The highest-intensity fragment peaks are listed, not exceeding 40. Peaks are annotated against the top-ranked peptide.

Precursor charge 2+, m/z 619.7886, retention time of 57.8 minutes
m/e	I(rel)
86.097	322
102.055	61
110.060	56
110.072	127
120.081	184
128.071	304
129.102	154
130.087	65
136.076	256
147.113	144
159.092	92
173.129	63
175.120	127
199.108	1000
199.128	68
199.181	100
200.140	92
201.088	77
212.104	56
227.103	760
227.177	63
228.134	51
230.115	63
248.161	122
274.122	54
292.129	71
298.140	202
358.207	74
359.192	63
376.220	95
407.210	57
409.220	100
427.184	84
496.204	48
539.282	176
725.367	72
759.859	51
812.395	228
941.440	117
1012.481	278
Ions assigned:
147.11: y1 +K
248.16: y2 +T
376.22: y3 +Q
539.28: y4 +Y
725.37: y5 +W
812.40: y6 +S
941.44: y7 +E
1012.48: y8 +A
227.10: b2 +[Delta:H(2)C(2)]-AE
298.14: b3 +A
427.18: b4 +E
129.10: y1-H2O
130.09: y1-NH3
358.21: y3-H2O
359.19: y3-NH3
496.20: b5-H2O
199.11: a2
201.09: internal EA
212.10: internal QT-H2O
230.12: internal QT
274.12: internal SW
292.13: internal YQ
102.06: E immonium
136.08: Y immonium
159.09: W immonium
Peptide call: [Delta:H(2)C(2)]-AEAESWYQTK, 0.85
Modified residues: an acetaldehyde adduct on the N-terminus
Calculated mass: 1237.5615 Da
Precursor neutral mass: 1237.563 Da
Stretches of unproven order: A1-E2

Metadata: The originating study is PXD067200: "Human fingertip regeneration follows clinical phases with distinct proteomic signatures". The material is from Homo sapiens. Wound fluid proteins separated by gel; gel regions excised, reduced, alkylated, in-gel trypsin digested; retention time peptide standards spiked; nano-LC with trap column, 90 min gradient; Q Exactive HF data-dependent acquisition, label-free. Protease used: trypsin. The spectra were recorded on Q Exactive HF.